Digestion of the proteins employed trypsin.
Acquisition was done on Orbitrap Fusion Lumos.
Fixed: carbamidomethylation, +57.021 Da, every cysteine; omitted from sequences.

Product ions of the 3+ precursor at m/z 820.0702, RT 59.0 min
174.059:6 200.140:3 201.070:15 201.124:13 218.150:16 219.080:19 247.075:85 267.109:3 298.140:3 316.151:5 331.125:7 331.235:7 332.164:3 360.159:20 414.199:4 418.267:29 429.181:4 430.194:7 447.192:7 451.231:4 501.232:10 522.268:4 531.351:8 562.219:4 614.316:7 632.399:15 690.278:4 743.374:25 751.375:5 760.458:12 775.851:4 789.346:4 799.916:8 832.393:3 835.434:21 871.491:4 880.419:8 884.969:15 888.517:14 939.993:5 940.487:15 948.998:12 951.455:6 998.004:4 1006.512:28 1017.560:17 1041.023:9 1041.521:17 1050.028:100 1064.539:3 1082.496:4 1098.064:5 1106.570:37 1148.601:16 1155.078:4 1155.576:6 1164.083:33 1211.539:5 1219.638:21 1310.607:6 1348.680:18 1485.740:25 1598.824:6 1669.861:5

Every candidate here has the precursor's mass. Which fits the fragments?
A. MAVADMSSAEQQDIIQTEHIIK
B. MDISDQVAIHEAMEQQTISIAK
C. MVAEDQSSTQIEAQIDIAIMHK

The answer is MDISDQVAIHEAMEQQTISIAK, option B. Matched b and y ions by option: 1 for A, 30 for B and 1 for C.

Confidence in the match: 99%
Fragment annotation:
ion	m/z
y2-H2O	200.14
y2-NH3	201.12
y2	218.15
a2	219.08
b2	247.08
internal HE	267.11
internal DIS-H2O	298.14
internal DIS	316.15
internal SDQ	331.13
y3	331.24
a3	332.16
b3	360.16
internal DQVA	414.20
y4	418.27
b4-H2O	429.18
internal SDQV	430.19
b4	447.19
internal AIHE	451.23
y5	531.35
b5	562.22
y6	632.40
b6	690.28
y13++	743.37
y7	760.46
b7	789.35
y14++	799.92
y15++	835.43
y8-NH3	871.49
y16++	884.97
y8	888.52
y17-H2O++	939.99
y17-NH3++	940.49
y17++	949.00
y18-NH3++	998.00
y18++	1006.51
y9	1017.56
y19-H2O++	1041.02
y19-NH3++	1041.52
y19++	1050.03
y20-NH3++	1098.06
y20++	1106.57
y10	1148.60
y21-H2O++	1155.08
y21-NH3++	1155.58
y21++	1164.08
y11	1219.64
b12	1310.61
y12	1348.68
y13	1485.74
y14	1598.82
y15	1669.86